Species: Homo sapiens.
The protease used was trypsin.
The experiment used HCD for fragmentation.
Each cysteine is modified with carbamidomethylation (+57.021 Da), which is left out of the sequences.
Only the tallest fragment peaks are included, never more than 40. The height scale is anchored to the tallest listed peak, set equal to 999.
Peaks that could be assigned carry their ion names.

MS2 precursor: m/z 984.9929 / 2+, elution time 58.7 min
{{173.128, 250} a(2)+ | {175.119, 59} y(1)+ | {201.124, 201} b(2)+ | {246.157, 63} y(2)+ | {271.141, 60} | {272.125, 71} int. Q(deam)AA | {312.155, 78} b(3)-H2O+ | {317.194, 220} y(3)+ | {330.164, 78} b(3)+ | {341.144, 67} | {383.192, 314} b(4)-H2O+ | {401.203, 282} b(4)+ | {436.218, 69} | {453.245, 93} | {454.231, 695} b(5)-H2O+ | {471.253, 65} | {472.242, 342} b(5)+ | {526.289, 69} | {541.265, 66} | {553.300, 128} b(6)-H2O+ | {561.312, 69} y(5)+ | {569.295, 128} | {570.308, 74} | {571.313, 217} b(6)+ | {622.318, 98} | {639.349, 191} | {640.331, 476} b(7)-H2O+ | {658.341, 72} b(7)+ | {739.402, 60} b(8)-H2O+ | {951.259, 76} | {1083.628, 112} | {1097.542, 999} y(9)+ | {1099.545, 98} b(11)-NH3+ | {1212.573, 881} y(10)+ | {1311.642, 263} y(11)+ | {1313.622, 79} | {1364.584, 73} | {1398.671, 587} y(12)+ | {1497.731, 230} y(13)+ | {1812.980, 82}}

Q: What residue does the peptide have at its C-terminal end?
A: Arginine, R.

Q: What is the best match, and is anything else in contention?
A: SIQ(deam)AAVSVDPFYEMLAAR (0.99)

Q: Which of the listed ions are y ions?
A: y1, y2, y3, y5, y9, y10, y11, y12 and y13.